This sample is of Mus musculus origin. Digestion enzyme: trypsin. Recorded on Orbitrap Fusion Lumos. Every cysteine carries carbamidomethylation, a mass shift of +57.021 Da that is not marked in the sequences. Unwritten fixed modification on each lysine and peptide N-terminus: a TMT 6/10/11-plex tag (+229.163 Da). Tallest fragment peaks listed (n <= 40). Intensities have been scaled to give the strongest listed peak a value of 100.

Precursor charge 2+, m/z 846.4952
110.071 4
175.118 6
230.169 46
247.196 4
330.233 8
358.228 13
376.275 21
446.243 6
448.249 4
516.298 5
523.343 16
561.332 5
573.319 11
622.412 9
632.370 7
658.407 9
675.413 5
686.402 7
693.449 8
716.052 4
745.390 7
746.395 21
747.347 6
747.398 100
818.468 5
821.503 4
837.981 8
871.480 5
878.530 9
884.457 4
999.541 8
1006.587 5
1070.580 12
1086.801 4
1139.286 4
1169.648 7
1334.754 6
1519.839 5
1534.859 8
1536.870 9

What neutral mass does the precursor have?
Mass (neutral) 1690.976 Da, computed as (m/z − 1.00728) × 2.

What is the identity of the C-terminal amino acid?
Residue: lysine (K).

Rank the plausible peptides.
QGTGLQGQAVFK
Match probability: 99%

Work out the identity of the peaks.
230.17: tag ion; 330.23: a_1; 358.23: b_1; 376.28: y_1; 446.24: QAVF internal; 516.30: b_3; 523.34: y_2; 573.32: b_4; 622.41: y_3; 658.41: a_5; 686.40: b_5; 693.45: y_4; 821.50: y_5; 837.98: precursor-17^2; 871.48: b_7; 878.53: y_6; 999.54: b_8; 1006.59: y_7; 1070.58: b_9; 1169.65: b_10; 1334.75: y_11

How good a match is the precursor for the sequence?
By calculation the m/z is 846.4959, which means an error of -0.8 ppm.